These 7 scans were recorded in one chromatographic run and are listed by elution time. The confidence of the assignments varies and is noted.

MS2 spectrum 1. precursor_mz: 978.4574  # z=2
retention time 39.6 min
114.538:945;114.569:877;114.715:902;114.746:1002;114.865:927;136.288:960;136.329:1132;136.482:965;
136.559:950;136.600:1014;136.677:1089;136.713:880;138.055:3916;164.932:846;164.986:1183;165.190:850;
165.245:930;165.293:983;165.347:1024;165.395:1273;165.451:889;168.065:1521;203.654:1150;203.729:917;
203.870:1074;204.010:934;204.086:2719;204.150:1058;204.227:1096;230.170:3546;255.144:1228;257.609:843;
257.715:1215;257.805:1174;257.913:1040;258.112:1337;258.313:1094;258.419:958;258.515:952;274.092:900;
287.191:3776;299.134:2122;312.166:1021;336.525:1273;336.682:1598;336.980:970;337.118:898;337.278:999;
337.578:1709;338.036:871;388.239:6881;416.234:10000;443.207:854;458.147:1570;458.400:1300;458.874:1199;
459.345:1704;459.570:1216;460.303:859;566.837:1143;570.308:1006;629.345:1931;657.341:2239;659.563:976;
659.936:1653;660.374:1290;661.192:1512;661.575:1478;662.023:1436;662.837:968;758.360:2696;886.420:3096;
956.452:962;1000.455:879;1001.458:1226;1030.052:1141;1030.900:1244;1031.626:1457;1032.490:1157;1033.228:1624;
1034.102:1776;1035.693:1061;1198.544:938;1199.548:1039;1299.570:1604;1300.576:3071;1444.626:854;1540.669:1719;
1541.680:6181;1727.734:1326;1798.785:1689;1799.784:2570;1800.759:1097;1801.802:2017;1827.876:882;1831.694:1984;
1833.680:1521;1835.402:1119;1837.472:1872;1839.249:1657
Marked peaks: {"y7": 758.360, "y9 +GA": 886.420, "y10 +N": 1000.455, "y13 +P[+15.9949]GE": 1299.570, "y16 +PGS": 1540.669, "b1 +[+229.1629]-G": 287.191, "b2 +E": 416.234, "b4 +PG": 570.308, "b5 +S": 657.341, "b8 +P[+15.9949]GE": 956.452, "b11 +NGA": 1198.544, "y2-NH3": 255.144, "y3-NH3": 312.166, "y4-NH3": 443.207, "a2": 388.239, "a5": 629.345, "int(P[+15.9949]GQ)": 299.134, "intact tag": 230.170, "b11+i": 1199.548}
Top candidate: [+229.1629]-GEPGSP[+15.9949]GENGAP[+15.9949]GQMGPR
Confidence in the match: 0.35

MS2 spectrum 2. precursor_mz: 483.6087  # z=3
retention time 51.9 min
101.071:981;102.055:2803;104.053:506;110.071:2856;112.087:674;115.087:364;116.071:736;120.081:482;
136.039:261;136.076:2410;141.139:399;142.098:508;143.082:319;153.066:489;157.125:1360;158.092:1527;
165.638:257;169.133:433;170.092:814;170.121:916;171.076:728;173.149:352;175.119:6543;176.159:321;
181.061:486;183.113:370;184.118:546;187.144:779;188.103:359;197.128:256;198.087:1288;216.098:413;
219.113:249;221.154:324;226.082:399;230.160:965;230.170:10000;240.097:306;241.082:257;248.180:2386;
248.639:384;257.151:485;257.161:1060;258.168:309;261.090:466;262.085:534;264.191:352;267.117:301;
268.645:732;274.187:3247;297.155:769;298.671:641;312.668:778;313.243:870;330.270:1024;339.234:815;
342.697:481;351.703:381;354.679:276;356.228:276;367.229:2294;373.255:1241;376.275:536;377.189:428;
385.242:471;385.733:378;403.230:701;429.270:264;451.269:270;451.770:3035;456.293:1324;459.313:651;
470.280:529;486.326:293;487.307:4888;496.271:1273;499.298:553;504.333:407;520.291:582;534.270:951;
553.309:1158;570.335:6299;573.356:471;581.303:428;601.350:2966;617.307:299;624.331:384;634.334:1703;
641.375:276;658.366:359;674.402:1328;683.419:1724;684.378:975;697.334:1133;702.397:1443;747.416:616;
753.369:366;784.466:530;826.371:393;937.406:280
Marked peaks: {"y1 +R": 175.119, "y2 +V": 274.187, "y3 +V": 373.255, "y4 +M[+15.9949]": 520.291, "y5 +N": 634.334, "y6 +L": 747.416, "b2 +K[+229.1629]E": 487.307, "b3 +N": 601.350, "b4 +T": 702.397, "b4²⁺": 351.703, "y1-NH3": 158.092, "y2-NH3": 257.161, "y3-NH3": 356.228, "y4-CH4SO": 456.293, "y5-CH4SO": 570.335, "y5-NH3": 617.307, "y6-CH4SO": 683.419, "y7-CH4SO": 784.466, "b2-NH3": 470.280, "b4-H2O²⁺": 342.697, "a1": 330.270, "a2": 459.313, "a3": 573.356, "a4": 674.402, "immonium E": 102.055, "immonium M": 104.053, "immonium R-NH3": 112.087, "intact tag": 230.170}
Top candidate: K[+229.1629]ENTLNM[+15.9949]VVR
Confidence in the match: 0.95
Modifications: a TMT 6/10/11-plex tag on K1 and oxidation on M7 | Elemental formula: C58[13C]4H110N17[15N]O19S | Backbone bonds with an ion: 8 of 9 | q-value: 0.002 | Protein match: Serine protease HTRA1 (Htra1, Q9R118) | Residues the ladder does not order: K1-E2

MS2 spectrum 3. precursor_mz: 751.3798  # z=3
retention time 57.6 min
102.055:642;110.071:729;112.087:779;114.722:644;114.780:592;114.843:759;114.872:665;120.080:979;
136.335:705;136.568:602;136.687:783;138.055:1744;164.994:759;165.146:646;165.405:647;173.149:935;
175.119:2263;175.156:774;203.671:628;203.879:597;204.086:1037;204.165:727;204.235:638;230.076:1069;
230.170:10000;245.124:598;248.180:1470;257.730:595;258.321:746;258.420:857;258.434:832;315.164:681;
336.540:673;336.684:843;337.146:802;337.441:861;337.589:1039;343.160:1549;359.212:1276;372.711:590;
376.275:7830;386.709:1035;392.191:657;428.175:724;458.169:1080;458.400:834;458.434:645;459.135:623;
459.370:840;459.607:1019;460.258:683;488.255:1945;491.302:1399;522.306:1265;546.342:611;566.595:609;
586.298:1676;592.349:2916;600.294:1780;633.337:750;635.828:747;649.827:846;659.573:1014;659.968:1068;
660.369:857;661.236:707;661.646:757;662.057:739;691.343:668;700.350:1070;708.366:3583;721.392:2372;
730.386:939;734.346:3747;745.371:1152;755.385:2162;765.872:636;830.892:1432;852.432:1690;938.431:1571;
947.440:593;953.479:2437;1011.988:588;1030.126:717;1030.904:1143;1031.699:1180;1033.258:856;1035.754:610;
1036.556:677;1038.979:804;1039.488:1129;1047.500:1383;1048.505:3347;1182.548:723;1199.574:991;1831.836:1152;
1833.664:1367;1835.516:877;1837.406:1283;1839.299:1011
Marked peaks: {"y1 +K[+229.1629]": 376.275, "y2 +D": 491.302, "y3 +T": 592.349, "y4 +E": 721.392, "y5 +M": 852.432, "y6 +T": 953.479, "b1 +[+229.1629]-E": 359.212, "b2 +E": 488.255, "b4²⁺ +QR": 386.709, "b8": 1199.574, "b8²⁺": 600.294, "b9²⁺ +V": 649.827, "b10²⁺ +T": 700.350, "b11²⁺ +M": 765.872, "b14²⁺ +ETD": 938.431, "b4-NH3": 755.385, "b8-NH3": 1182.548, "b10-H2O²⁺": 691.343, "a2": 460.258, "precursor-NH3³⁺": 745.371, "int(NEV)": 343.160, "int(PSNE)": 428.175, "immonium E": 102.055, "immonium R-NH3": 112.087, "intact tag": 230.170}
Top candidate: [+229.1629]-EEQRPSNEVTMETDK[+229.1629] with an M+1 precursor
Confidence in the match: 0.99
Modifications: a TMT 6/10/11-plex tag on the N-terminus and a TMT 6/10/11-plex tag on K15 | Elemental formula: C87[13C]8H157N23[15N]2O35S | Backbone bonds with an ion: 10 of 14 | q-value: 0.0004 | Protein match: Protein FAM114A2 (Fam114a2, Q8VE88) | Residues the ladder does not order: Q3-R4, P5-E8

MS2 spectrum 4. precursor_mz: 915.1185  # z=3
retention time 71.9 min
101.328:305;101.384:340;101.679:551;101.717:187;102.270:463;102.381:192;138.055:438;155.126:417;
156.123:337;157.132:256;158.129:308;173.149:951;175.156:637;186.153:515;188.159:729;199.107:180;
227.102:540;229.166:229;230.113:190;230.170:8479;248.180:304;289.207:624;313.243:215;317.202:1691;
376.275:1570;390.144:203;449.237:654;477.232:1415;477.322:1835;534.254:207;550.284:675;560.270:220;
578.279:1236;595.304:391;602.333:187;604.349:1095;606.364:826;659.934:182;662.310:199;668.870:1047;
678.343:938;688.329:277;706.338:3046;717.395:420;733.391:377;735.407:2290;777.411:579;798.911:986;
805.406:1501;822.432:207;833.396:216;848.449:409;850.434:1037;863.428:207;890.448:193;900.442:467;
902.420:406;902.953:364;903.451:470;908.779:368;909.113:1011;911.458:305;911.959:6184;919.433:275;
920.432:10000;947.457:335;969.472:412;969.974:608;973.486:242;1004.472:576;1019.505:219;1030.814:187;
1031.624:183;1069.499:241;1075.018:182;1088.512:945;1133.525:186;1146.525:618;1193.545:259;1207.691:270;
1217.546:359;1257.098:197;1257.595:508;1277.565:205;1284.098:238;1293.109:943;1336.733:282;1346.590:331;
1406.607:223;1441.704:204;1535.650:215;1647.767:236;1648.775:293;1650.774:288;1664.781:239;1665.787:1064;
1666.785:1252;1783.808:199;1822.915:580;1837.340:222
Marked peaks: {"y1 +K[+229.1629]": 376.275, "y2 +T": 477.322, "y3 +E": 606.364, "y4 +E": 735.407, "y5 +D": 850.434, "y6 +K[+229.1629]": 1207.691, "y6²⁺": 604.349, "y7 +E": 1336.733, "y7²⁺": 668.870, "y8²⁺ +E": 733.391, "y9²⁺ +M": 798.911, "y10²⁺ +E": 863.428, "y11 +P": 1822.915, "y11²⁺": 911.959, "y12²⁺ +D": 969.472, "b1 +[+229.1629]-S": 317.202, "b2 +C[+57.0215]": 477.232, "b3 +T": 578.279, "b4 +Q": 706.338, "b5 +V": 805.406, "b6 +D": 920.432, "b8 +PE": 1146.525, "b9 +M": 1277.565, "b10 +E": 1406.607, "b11 +E": 1535.650, "b13²⁺ +K[+229.1629]D": 1004.472, "y4-H2O": 717.395, "y11-H2O²⁺": 902.953, "y11-NH3²⁺": 903.451, "b3-H2O": 560.270, "b4-H2O": 688.329, "b6-H2O": 902.420, "a1": 289.207, "a2": 449.237, "a3": 550.284, "a4": 678.343, "a5": 777.411, "precursor-H2O³⁺": 908.779, "precursor-NH3³⁺": 909.113, "int(PE-CO)": 199.107, "int(PE)": 227.102, "int(TQ)": 230.113, "int(C[+57.0215]TQ)": 390.144, "int(EK[+229.1629]D)": 602.333, "int(PEMEEK[+229.1629])": 973.486, "intact tag": 230.170, "y12²⁺+i": 969.974}
Top candidate: [+229.1629]-SC[+57.0215]TQVDPEMEEK[+229.1629]DEETK[+229.1629] with an M+1 precursor
Confidence in the match: 0.99
Modifications: a TMT 6/10/11-plex tag on the N-terminus, carbamidomethylation on C2, a TMT 6/10/11-plex tag on K12 and a TMT 6/10/11-plex tag on K17 | Elemental formula: C105[13C]12H191N24[15N]3O43S2 | Backbone bonds with an ion: 16 of 16 | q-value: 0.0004 | Protein match: Fibronectin type-III domain-containing protein 3A (Fndc3a, Q8BX90) | Residues the ladder does not order: none

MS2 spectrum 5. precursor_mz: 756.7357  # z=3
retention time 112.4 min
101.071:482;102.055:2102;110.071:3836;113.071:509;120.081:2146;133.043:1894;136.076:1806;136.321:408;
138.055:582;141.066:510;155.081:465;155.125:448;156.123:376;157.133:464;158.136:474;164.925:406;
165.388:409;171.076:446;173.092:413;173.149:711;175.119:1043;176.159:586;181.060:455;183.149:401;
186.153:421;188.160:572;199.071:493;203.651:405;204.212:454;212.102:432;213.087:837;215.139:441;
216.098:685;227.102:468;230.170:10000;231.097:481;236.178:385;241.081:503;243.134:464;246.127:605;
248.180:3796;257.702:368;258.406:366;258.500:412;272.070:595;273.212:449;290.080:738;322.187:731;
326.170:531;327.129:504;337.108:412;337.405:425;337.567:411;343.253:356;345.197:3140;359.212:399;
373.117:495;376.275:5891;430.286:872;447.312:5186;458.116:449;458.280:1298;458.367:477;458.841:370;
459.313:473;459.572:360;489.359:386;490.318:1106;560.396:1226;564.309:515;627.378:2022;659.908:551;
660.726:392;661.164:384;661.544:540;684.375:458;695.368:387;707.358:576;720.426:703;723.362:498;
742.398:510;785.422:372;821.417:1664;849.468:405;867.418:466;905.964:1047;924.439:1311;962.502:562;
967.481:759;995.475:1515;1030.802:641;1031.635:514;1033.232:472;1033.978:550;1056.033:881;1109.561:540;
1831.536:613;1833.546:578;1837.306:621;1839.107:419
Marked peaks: {"y1 +K[+229.1629]": 376.275, "y2 +N": 490.318, "y3 +H": 627.378, "y4 +D": 742.398, "y13²⁺": 905.964, "y14²⁺ +L": 962.502, "b1 +[+229.1629]-D": 345.197, "b2 +L": 458.280, "b4 +PE": 684.375, "b5 +T": 785.422, "b10²⁺": 707.358, "b12²⁺ +LD": 821.417, "a2": 430.286, "immonium E": 102.055, "immonium H": 110.071, "intact tag": 230.170}
Top candidate: [+229.1629]-DLPETLNELHLDHNK[+229.1629] plus a sodium ion in place of a proton (+21.982 Da), site not determined
Confidence in the match: 0.90
Protein match: Biglycan (Bgn, P28653)

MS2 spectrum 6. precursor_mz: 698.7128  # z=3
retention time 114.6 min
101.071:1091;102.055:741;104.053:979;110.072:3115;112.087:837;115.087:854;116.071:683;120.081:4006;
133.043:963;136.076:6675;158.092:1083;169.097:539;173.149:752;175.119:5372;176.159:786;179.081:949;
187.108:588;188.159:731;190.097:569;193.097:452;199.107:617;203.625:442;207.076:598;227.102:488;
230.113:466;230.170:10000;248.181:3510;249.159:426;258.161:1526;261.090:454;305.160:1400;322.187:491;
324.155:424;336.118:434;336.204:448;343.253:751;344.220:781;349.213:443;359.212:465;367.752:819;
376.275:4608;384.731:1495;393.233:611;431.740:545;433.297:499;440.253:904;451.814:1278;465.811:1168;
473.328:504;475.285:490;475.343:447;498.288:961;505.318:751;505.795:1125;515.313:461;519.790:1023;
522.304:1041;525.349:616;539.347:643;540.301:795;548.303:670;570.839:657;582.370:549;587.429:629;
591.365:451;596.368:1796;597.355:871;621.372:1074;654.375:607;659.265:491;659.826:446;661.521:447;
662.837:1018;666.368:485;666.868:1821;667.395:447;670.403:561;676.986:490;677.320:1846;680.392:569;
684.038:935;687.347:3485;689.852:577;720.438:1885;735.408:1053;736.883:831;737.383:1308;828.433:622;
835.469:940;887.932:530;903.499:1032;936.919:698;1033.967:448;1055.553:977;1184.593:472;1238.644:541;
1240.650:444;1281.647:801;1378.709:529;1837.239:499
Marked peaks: {"y1 +R": 175.119, "y2 +F": 322.187, "y4 +TV": 522.304, "y5 +V": 621.372, "y6 +V": 720.438, "y7 +D": 835.469, "y9 +GY": 1055.553, "y10 +E": 1184.593, "y11 +P": 1281.647, "y12 +P": 1378.709, "y12²⁺": 689.852, "b1 +[+229.1629]-E": 359.212, "b2 +R": 515.313, "b2²⁺": 258.161, "b7²⁺": 519.790, "b8²⁺ +G": 548.303, "b10²⁺ +YD": 687.347, "b11²⁺ +V": 736.883, "y1-NH3": 158.092, "y2-NH3": 305.160, "b2-NH3": 498.288, "b3-H2O": 596.368, "b3-NH3": 597.355, "b4-H2O²⁺": 349.213, "b9-H2O": 1240.650, "b13-NH3²⁺": 828.433, "int(PPE)": 324.155, "int(GYD)": 336.118, "int(PPEGYD)": 659.265, "immonium E": 102.055, "immonium R-NH3": 112.087, "immonium F": 120.081, "immonium Y": 136.076, "intact tag": 230.170, "b11²⁺+i": 737.383}
Top candidate: [+229.1629]-ERVTPPEGYDVVTVFR with an M+1 precursor
Confidence in the match: 0.99
Modifications: a TMT 6/10/11-plex tag on the N-terminus | Elemental formula: C92[13C]4H150N23[15N]O28 | Backbone bonds with an ion: 13 of 15 | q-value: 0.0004 | Protein match: PDZ and LIM domain protein 1 (Pdlim1, O70400) | Residues the ladder does not order: V3-T4, T13-V14

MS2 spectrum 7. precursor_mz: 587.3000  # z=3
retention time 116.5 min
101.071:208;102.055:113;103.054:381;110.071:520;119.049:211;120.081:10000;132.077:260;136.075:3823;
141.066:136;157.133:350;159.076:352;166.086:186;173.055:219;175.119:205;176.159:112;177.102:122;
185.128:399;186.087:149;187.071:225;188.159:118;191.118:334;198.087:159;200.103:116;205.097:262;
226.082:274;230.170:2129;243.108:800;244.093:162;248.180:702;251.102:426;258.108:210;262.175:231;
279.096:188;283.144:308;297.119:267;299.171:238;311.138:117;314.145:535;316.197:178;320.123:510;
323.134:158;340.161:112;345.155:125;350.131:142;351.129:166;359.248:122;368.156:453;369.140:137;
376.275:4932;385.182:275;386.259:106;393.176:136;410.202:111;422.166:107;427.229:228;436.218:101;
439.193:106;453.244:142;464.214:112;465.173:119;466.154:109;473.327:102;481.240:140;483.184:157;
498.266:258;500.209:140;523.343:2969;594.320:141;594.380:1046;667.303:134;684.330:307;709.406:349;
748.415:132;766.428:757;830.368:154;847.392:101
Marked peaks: {"y1 +K[+229.1629]": 376.275, "y2 +F": 523.343, "y2²⁺": 262.175, "y3 +A": 594.380, "y4 +D": 709.406, "y5 +G": 766.428, "b2 +LA": 185.128, "b3 +N": 299.171, "b4 +Q": 427.229, "b5 +A": 498.266, "b7 +AD": 684.330, "b8 +Y": 847.392, "y1-NH3": 359.248, "y5-H2O": 748.415, "b4-NH3": 410.202, "b5-NH3": 481.240, "b7-NH3": 667.303, "b8-NH3": 830.368, "a2": 157.133, "int(AD-CO)": 159.076, "int(GD)": 173.055, "int(FG-CO)": 177.102, "int(AN)": 186.087, "int(AD)": 187.071, "int(QA)": 200.103, "int(FG)": 205.097, "int(NQ)": 243.108, "int(GDA)": 244.093, "int(DY-CO)": 251.102, "int(AAD)": 258.108, "int(DY)": 279.096, "int(YF-CO)": 283.144, "int(YF)": 311.138, "int(ANQ)": 314.145, "int(FGD)": 320.123, "int(ADY)": 350.131, "int(ANQA)": 385.182, "int(DYFG)": 483.184, "immonium Q": 101.071, "immonium F": 120.081, "immonium Y": 136.075, "intact tag": 230.170}
Top candidate: LANQAADYFGDAFK[+229.1629]
Confidence in the match: 0.99
Modifications: a TMT 6/10/11-plex tag on K14 | Elemental formula: C78[13C]4H119N18[15N]O24 | Backbone bonds with an ion: 11 of 13 | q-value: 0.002 | Protein match: Programmed cell death 6-interacting protein (Pdcd6ip, Q9WU78) | Residues the ladder does not order: L1-A2, A6-D7

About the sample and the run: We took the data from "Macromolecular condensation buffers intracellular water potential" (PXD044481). The sample comes from Mus musculus. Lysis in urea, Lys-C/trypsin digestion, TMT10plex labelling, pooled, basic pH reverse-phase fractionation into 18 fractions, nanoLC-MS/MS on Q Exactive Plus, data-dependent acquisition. Experimental condition: material: primary lung fibroblasts; tmt channels: control, hypoosmotic, hyperosmotic, low temperature, high temperature (duplicates) mixed in one run. Protease for the digest: trypsin. Ions fragmented via HCD.